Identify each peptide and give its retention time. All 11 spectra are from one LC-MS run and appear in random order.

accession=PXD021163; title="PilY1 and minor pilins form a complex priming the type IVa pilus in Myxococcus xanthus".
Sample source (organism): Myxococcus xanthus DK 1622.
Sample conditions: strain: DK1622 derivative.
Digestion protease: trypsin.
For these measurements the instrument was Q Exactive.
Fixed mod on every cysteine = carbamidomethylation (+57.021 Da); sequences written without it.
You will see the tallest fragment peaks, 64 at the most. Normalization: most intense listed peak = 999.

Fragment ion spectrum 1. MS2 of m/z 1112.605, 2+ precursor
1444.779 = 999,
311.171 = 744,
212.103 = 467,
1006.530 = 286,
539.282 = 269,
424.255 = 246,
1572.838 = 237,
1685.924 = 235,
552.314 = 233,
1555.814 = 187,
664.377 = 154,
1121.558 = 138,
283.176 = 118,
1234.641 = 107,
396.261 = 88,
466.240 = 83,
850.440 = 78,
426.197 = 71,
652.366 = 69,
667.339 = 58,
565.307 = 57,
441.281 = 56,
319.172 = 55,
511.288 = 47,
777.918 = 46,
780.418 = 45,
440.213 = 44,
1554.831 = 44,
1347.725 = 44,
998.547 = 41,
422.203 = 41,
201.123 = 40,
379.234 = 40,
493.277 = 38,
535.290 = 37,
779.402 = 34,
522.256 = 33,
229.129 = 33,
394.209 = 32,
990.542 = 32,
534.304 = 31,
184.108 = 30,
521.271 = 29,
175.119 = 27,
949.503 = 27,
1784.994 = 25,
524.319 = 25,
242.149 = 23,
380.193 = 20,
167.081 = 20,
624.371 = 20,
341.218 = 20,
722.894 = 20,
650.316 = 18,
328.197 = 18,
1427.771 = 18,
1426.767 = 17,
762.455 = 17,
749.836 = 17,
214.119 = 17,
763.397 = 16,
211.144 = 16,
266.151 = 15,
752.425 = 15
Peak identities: y1 at 175.12; int PN-CO at 184.11; a2 at 201.12; int IP at 211.14; int PN at 212.10; int NV at 214.12; int IQ at 242.15; int PNV at 311.17; y3 at 319.17; int VIQ at 341.22; b4-H2O at 422.20; int IPNV at 424.26; b4 at 440.21; y4 at 466.24; a5 at 511.29; b5-H2O at 521.27; b5-NH3 at 522.26; b5 at 539.28; int PNVIQ at 552.31; y5 at 565.31; a6 at 624.37; b6 at 652.37; y6 at 664.38; y14++ at 722.89; a7 at 752.43; b7-NH3 at 763.40; y15-H2O++ at 777.92; y7 at 779.40; b7 at 780.42; y8 at 850.44; y9 at 949.50; y19++ at 998.55; y10 at 1006.53; y11 at 1121.56; y12 at 1234.64; y13 at 1347.73; y14-H2O at 1426.77; y14-H2O iso1 at 1427.77; y14 at 1444.78; y15-H2O at 1554.83; y15-NH3 at 1555.81; y15 at 1572.84; y16 at 1685.92; y17 at 1784.99
Rank 1: DIPNVIQPIIDGVADVVFGSR 0.99
tR = 119.9 min

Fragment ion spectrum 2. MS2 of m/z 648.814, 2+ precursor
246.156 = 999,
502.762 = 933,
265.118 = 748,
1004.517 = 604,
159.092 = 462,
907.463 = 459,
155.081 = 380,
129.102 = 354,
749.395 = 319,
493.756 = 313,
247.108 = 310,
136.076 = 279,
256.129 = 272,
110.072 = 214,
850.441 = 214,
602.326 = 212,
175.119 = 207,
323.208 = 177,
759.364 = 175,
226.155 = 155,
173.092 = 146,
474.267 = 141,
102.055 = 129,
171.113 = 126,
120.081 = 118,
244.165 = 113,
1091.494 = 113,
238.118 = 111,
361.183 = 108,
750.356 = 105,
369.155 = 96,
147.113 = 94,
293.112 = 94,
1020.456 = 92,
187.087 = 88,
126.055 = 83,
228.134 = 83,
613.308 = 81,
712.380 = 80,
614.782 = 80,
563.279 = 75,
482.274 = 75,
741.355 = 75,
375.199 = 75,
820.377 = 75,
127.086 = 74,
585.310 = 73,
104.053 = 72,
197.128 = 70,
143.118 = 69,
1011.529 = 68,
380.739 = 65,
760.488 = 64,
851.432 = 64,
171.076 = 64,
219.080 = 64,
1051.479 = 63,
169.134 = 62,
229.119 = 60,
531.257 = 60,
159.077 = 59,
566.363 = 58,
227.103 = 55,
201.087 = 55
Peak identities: a1 at 102.06; imm(F) at 120.08; int PG-CO at 127.09; imm(Y) at 136.08; int PG at 155.08; int GT at 159.08; y1 at 175.12; int LD at 229.12; int PGT-H2O at 238.12; y2 at 246.16; int PGT at 256.13; a2 at 265.12; b2 at 293.11; y3 at 361.18; y6++ at 375.20; y4 at 474.27; y9-H2O++ at 493.76; y9++ at 502.76; int PGTFQ at 531.26; y5 at 602.33; y6 at 749.40; y7 at 850.44; y8 at 907.46; y9 at 1004.52; b9 at 1051.48
Rank 1: EYPGTFQLDAR 0.99
tR = 50.6 min

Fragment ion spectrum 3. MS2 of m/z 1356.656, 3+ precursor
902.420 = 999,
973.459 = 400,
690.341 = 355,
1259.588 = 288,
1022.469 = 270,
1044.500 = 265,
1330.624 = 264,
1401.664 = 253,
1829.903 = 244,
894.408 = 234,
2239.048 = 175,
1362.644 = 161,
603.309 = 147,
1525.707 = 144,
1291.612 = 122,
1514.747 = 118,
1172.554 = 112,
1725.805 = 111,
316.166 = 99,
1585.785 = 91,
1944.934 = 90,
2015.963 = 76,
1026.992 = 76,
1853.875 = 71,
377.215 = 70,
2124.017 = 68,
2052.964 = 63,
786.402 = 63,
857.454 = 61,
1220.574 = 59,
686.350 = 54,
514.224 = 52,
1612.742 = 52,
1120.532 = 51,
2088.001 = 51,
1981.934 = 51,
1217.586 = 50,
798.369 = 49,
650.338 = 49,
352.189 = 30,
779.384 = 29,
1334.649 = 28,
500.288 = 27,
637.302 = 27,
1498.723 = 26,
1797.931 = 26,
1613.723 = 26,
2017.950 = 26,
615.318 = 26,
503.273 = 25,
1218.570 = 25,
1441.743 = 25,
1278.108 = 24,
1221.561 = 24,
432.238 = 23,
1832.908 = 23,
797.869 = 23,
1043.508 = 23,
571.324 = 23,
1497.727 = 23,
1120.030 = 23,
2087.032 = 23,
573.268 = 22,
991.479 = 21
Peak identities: int PFA at 316.17; y3 at 377.22; b4 at 432.24; int PFALA at 500.29; b5 at 503.27; int PFALAA at 571.32; y5 at 603.31; b12-H2O++ at 637.30; b6 at 650.34; y6 at 690.34; b7 at 779.38; b15-H2O++ at 797.87; b15-NH3++ at 798.37; b8 at 894.41; y8 at 902.42; y9 at 973.46; b18++ at 991.48; b9 at 1022.47; b19++ at 1026.99; y10 at 1044.50; b21++ at 1120.03; b21++ iso1 at 1120.53; y11 at 1172.55; b11 at 1220.57; y12 at 1259.59; b12 at 1291.61; y13 at 1330.62; a13 at 1334.65; b13 at 1362.64; y14 at 1401.66; y15-NH3 at 1497.73; y15-NH3 iso1 at 1498.72; y15 at 1514.75; b14 at 1525.71; y16 at 1585.79; b15 at 1612.74; b16 at 1725.81; y18 at 1829.90; b17 at 1853.88; y19 at 1944.93; b18 at 1981.93; y20 at 2015.96; b19 at 2052.96; b20 at 2124.02; b21 at 2239.05
Rank 1: RGAFAFEDQPTAAYSLQQAADPFALAASQAAPDSPETTR 0.99
tR = 93.8 min

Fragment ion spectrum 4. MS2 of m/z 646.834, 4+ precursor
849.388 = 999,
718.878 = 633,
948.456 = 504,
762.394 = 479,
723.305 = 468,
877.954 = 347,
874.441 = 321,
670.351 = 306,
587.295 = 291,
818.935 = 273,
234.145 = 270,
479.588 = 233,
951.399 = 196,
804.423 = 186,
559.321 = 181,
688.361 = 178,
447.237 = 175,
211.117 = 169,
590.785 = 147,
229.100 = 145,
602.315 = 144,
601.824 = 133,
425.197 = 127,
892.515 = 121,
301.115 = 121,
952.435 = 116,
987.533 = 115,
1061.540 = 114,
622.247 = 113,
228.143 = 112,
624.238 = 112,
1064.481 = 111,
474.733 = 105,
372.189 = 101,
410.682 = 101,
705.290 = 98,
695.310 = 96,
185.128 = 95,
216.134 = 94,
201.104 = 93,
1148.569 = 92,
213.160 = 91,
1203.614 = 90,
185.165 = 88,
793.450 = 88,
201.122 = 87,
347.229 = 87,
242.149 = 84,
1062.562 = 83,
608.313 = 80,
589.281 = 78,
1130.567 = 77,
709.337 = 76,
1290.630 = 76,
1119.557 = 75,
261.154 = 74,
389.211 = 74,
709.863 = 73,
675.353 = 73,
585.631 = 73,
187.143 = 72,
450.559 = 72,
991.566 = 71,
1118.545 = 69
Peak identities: int VL-CO at 185.17; int LS at 201.12; b2-NH3 at 211.12; int VL at 213.16; y2-H2O at 216.13; b2 at 228.14; y2 at 234.15; y3 at 347.23; b7++ at 425.20; y12+++ at 447.24; b8++ at 474.73; y13+++ at 479.59; b5 at 587.30; y11++ at 601.82; int PFDFD at 622.25; y12++ at 670.35; y13++ at 718.88; y14++ at 762.39; y15++ at 818.94; b7 at 849.39; b8 at 948.46; b9 at 1061.54; b20++ at 1119.56; y20++ at 1130.57; b10 at 1148.57
Rank 1: ARPFDFDVLSPHGDRPTESLLSK 0.99
Likely interfering peptide: EHGEGGGVPMIWEAVQNK [z=3] - y2 at 261.15; y5 at 559.32; b7 at 624.24; y6 at 688.36; b8 at 723.31; y7 at 874.44; b10 at 951.40; b11 at 1064.48
tR = 68.9 min

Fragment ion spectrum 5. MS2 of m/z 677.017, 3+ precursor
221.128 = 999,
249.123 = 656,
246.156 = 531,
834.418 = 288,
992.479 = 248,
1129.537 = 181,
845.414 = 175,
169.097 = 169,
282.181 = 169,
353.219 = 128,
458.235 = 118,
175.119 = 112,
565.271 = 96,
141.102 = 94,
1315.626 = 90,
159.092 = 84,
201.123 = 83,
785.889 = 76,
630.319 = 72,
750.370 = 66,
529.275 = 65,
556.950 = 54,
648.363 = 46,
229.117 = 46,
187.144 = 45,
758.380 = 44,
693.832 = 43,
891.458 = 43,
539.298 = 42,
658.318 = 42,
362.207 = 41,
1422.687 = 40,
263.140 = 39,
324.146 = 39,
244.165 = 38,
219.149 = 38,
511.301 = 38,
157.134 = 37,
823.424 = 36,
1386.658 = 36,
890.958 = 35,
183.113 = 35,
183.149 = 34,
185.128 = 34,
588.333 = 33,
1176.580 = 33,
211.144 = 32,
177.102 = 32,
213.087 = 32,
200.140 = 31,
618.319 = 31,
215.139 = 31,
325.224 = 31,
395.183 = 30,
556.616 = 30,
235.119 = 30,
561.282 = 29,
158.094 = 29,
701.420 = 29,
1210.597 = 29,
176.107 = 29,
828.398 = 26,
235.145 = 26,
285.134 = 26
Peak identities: int PA-CO at 141.10; int AL-CO at 157.13; y1-NH3 at 158.09; imm(W) at 159.09; int PA at 169.10; y1 at 175.12; int LP-CO at 183.15; int AL at 185.13; int LP at 211.14; int PD at 213.09; a2 at 221.13; y2 at 246.16; b2 at 249.12; int LPA at 282.18; int HF at 285.13; int WH at 324.15; int PALA at 353.22; b3 at 362.21; int AWH at 395.18; y4 at 458.24; y5 at 529.28; int PALAW at 539.30; y15+++ at 556.62; y15+++ iso1 at 556.95; y10++ at 565.27; y6 at 630.32; y11++ at 658.32; y12++ at 693.83; y13++ at 750.37; y7 at 758.38; y14++ at 785.89; y15++ at 834.42; y8 at 845.41; y16++ at 890.96; y16++ iso1 at 891.46; y9 at 992.48; y10 at 1129.54; y11 at 1315.63; y12 at 1386.66
Rank 1: TFLPALAWHFSQTAPDAR 0.99
tR = 88.6 min

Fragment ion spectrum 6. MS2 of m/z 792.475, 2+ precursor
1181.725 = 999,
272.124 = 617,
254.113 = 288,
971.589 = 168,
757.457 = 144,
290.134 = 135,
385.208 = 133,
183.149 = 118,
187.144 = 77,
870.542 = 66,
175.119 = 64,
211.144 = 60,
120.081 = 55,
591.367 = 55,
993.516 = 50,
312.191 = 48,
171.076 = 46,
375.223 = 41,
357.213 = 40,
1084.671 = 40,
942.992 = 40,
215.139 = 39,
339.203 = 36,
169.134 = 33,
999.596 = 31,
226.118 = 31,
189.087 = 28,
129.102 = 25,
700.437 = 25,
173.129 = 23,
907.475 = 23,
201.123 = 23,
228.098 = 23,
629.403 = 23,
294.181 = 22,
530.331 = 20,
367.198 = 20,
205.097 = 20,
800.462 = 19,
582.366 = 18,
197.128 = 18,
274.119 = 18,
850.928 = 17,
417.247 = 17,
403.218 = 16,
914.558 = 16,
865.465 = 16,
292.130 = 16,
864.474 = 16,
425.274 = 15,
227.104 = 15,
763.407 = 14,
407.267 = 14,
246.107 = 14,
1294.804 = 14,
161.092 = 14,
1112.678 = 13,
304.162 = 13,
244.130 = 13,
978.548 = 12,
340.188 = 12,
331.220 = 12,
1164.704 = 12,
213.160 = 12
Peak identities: a2 at 161.09; b2-H2O at 171.08; y1 at 175.12; int IP-CO at 183.15; int TI-CO at 187.14; b2 at 189.09; int TI-H2O at 197.13; int IP at 211.14; int VL at 213.16; int TI at 215.14; b3-H2O at 272.12; b3 at 290.13; int TIP-H2O at 294.18; y2 at 304.16; int TIP at 312.19; a4 at 375.22; b4-H2O at 385.21; b4 at 403.22; y3 at 417.25; int TIPI at 425.27; y4 at 530.33; y11-H2O++ at 582.37; y11++ at 591.37; y5 at 629.40; y6 at 700.44; y7 at 757.46; y8 at 870.54; y9 at 971.59; y10 at 1084.67; y11-NH3 at 1164.70; y11 at 1181.73; y12 at 1294.80
Rank 1: STTIPITLGAVLLER 0.99
tR = 103.8 min

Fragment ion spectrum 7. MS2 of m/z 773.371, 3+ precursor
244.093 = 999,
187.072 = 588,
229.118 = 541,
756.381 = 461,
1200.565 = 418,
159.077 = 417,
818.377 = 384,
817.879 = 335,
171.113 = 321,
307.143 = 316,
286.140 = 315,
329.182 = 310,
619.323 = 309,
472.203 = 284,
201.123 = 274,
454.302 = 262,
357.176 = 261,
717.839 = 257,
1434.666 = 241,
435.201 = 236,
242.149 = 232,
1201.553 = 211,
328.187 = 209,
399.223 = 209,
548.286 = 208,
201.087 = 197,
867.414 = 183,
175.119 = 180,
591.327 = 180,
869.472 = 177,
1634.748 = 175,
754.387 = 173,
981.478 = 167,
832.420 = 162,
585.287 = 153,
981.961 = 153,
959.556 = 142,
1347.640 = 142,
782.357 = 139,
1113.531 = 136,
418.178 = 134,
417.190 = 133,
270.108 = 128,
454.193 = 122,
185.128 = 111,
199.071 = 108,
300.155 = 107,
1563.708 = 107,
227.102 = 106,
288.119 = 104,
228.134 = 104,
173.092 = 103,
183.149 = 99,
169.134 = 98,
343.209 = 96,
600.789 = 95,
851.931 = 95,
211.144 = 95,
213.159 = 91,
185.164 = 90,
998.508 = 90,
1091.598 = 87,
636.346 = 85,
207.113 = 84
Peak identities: a2 at 159.08; int GI at 171.11; int AE-CO at 173.09; int AI at 185.13; int LV-CO at 185.16; b2 at 187.07; int AE at 201.09; int ID-CO at 201.12; int LV at 213.16; int ID at 229.12; int IQ at 242.15; b3 at 244.09; int AES-H2O at 270.11; int GID at 286.14; int AES at 288.12; int VAE at 300.16; y2 at 307.14; int DLV at 328.19; a4 at 329.18; b4 at 357.18; int GIDL at 399.22; y3-H2O at 417.19; y3-NH3 at 418.18; y3 at 435.20; b5-H2O at 454.19; b5 at 472.20; y4 at 548.29; b6 at 585.29; y10++ at 600.79; y5 at 619.32; y12++ at 717.84; y6 at 756.38; y13++ at 782.36; y14++ at 817.88; y14++ iso1 at 818.38; y15++ at 867.41; y7 at 869.47; y8 at 998.51; y9 at 1113.53; y10 at 1200.57; y11 at 1347.64; y12 at 1434.67; y13 at 1563.71; y14 at 1634.75
Rank 1: DAGIDLVAESFSDEIHAIQCK 0.99
tR = 103.6 min

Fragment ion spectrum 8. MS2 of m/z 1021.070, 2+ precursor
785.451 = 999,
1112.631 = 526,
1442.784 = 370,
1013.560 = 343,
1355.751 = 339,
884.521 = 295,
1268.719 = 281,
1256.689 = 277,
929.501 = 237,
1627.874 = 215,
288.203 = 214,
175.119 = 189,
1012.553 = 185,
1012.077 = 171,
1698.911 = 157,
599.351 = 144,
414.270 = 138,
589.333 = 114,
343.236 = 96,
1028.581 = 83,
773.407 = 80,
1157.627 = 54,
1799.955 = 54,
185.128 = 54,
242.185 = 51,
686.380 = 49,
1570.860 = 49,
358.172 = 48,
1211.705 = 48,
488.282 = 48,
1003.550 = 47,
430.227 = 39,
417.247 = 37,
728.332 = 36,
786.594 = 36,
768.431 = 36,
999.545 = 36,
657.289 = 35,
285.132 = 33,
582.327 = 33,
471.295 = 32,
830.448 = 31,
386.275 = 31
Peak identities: y1 at 175.12; b2 at 242.19; y2 at 288.20; b3 at 343.24; int TAGQ at 358.17; a4 at 386.28; b4 at 414.27; y3 at 417.25; b5 at 471.30; y4 at 488.28; b6-NH3 at 582.33; y5 at 589.33; b6 at 599.35; b7 at 686.38; y7-NH3 at 768.43; b8 at 773.41; y7 at 785.45; b9 at 830.45; y8 at 884.52; b10 at 929.50; p-H2O++ at 1012.08; p-NH3++ at 1012.55; y9 at 1013.56; b11 at 1028.58; y10 at 1112.63; b12 at 1157.63; y11 at 1211.71; b13 at 1256.69; y12 at 1268.72; y13 at 1355.75; y14 at 1442.78; y15 at 1570.86; y16 at 1627.87; y17 at 1698.91; y18 at 1799.96
Rank 1: KLTAGQSSGVVEVPVTAELR 0.99
tR = 57.5 min

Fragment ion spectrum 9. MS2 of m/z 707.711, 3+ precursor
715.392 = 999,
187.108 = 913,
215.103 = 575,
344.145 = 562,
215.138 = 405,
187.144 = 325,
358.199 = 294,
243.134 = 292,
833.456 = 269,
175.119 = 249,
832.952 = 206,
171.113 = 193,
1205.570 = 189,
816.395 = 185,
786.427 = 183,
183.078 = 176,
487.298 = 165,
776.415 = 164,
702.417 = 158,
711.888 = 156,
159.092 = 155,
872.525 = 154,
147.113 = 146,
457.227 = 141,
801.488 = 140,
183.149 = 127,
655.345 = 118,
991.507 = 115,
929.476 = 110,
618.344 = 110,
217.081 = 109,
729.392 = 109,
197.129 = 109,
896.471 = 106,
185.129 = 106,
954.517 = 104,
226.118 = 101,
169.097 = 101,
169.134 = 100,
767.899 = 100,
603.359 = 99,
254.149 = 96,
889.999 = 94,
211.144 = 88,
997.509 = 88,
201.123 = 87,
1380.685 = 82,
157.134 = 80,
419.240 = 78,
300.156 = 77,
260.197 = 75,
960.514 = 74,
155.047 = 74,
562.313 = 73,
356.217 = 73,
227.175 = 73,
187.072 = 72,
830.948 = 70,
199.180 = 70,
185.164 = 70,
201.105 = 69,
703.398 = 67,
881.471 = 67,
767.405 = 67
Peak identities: y1 at 147.11; a2 at 187.11; b2 at 215.10; y2 at 260.20; int LAD at 300.16; b3 at 344.15; int EIL at 356.22; b4 at 457.23; y12++ at 562.31; y14++ at 655.35; y8 at 702.42; y15++ at 711.89; y16-H2O++ at 767.41; y16-NH3++ at 767.90; y16++ at 776.42; y9 at 801.49; y17++ at 832.95; y17++ iso1 at 833.46; y10 at 872.53
Rank 1: DVEILELADNHAVVSAGGALK 0.99
tR = 81.3 min

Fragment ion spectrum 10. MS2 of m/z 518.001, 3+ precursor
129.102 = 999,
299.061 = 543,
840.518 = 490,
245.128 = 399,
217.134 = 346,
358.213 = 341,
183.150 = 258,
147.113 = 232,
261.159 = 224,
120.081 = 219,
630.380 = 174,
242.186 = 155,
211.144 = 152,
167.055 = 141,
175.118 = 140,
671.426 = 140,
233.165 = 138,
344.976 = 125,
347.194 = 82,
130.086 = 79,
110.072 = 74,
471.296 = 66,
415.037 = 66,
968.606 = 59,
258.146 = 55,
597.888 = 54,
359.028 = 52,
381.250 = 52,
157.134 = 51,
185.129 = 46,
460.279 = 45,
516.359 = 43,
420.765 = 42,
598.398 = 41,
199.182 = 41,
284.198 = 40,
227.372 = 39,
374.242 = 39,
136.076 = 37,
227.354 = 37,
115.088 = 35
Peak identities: imm(F) at 120.08; y1-H2O at 129.10; y1-NH3 at 130.09; y1 at 147.11; a2 at 183.15; b2 at 211.14; y2-H2O at 258.15; int LGL at 284.20; y3 at 347.19; b3 at 358.21; int FLL at 374.24; int PLGL at 381.25; y8++ at 420.77; y4 at 460.28; b4 at 471.30; y11++ at 597.89; y6 at 630.38; y12++ at 671.43; y8 at 840.52; y9 at 968.61
Rank 1: LPFLLKPLGLIAEK 0.99
tR = 99.5 min

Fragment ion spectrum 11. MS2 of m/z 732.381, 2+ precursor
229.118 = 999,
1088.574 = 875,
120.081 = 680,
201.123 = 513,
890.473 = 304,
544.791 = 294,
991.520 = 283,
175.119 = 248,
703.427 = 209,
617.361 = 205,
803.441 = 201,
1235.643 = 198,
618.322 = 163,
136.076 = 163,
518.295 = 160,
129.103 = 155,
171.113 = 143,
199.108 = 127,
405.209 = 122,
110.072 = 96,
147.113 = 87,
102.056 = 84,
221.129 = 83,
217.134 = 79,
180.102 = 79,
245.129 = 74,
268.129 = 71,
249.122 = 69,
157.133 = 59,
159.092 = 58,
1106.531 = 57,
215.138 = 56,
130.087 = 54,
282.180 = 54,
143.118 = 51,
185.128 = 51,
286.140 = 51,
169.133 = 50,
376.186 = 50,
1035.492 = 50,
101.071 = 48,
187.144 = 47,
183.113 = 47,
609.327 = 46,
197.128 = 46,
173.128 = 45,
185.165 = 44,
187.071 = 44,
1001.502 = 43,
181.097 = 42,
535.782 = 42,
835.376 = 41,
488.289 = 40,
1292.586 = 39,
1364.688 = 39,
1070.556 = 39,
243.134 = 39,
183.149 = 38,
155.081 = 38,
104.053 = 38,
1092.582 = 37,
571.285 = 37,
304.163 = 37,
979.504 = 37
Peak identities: imm(E) at 102.06; imm(F) at 120.08; imm(W) at 159.09; int PT-CO at 171.11; y1 at 175.12; int PT-H2O at 181.10; int IT-CO at 187.14; int IT-H2O at 197.13; int PT at 199.11; a2 at 201.12; int IT at 215.14; int FP-CO at 217.13; b2 at 229.12; int FP at 245.13; int PTS-H2O at 268.13; int PTS at 286.14; y2 at 304.16; b3 at 376.19; y3 at 405.21; y4 at 518.30; y9-H2O++ at 535.78; y9++ at 544.79; int PTSWV at 571.29; y5 at 617.36; y10++ at 618.32; y6 at 803.44; y7 at 890.47; y8 at 991.52; y9-H2O at 1070.56; y9 at 1088.57; y10 at 1235.64; y11 at 1364.69
Rank 1: VEFPTSWVITER 0.99
tR = 82.3 min